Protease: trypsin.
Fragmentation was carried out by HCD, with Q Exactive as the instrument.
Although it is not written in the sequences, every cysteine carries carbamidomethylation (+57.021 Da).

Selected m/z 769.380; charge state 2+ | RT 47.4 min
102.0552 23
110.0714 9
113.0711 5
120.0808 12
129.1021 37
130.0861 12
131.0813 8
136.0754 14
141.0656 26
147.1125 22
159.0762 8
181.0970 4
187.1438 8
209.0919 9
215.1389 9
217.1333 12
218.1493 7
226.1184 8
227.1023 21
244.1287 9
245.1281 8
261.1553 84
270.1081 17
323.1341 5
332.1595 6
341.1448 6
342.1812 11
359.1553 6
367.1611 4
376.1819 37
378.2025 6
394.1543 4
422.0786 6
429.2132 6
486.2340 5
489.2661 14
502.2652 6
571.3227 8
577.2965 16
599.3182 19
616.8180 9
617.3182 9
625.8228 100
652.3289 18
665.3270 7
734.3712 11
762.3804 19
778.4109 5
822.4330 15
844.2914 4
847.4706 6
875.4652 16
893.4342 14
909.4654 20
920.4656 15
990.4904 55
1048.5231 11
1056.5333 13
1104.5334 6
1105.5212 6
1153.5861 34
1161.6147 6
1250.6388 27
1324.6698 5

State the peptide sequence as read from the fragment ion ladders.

Precursor: m/z 769.380; charge: 2+; neutral mass: 1536.745 Da.

For the y series, read from the C-terminus and start from water plus a proton (19.018):
y1 147.1125: +128.0947 = K
y2 261.1553: +114.0428 = N
y3 376.1819: +115.0266 = a mass that would fit D
y4 489.2661: +113.0842 = L/I
y5 652.3289: +163.0628 = Y
y7 822.4330: +170.1041 = tentatively A + V, or G + L/I, order unknown
y8 909.4654: +87.0324 = S
y9 1056.5333: +147.0679 = F
y10 1153.5861: +97.0528 = P
y11 1250.6388: +97.0527 = P
Step from the final y ion to the whole peptide (MH+): 287.11 = tentatively T + W, order unknown

Together the steps give <287.11>PPFS<170.1041>YL<115.0266>NK, with each open stretch written as its mass. L = Leu or Ile.

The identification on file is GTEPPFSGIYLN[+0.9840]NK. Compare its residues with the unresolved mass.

GTE weighs 287.112, for the gap of 287.11.
GI weighs 170.106, for the gap of 170.1041.
N[+0.9840] weighs 115.027, for the gap of 115.0266.
The peptide's calculated mass is 1536.746 Da.

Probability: 0.95
Assignments: imm. E (102.0552); imm. F (120.0808); y1-H2O (129.1021); y1-NH3 (130.0861); a2 (131.0813); imm. Y (136.0754); b2-H2O (141.0656); y1 (147.1125); b2 (159.0762); int. EP-H2O (209.0919); int. PF-CO (217.1333); int. EP (227.1023); y2-NH3 (244.1287); int. PF (245.1281); y2 (261.1553); b3-H2O (270.1081); int. PFS (332.1595); int. PPF (342.1812); y3-NH3 (359.1553); b4-H2O (367.1611); y3 (376.1819); int. PPFS (429.2132); int. PPFSG (486.2340); y4 (489.2661); int. PFSGI (502.2652); y10^2+ (577.2965); int. PPFSGI (599.3182); y11-H2O^2+ (616.8180); y11-H2O^2+ isotope (617.3182); y11^2+ (625.8228); y5 (652.3289); int. PFSGIY (665.3270); y7 (822.4330); y8 (909.4654); y9 (1056.5333); y10 (1153.5861); y11 (1250.6388)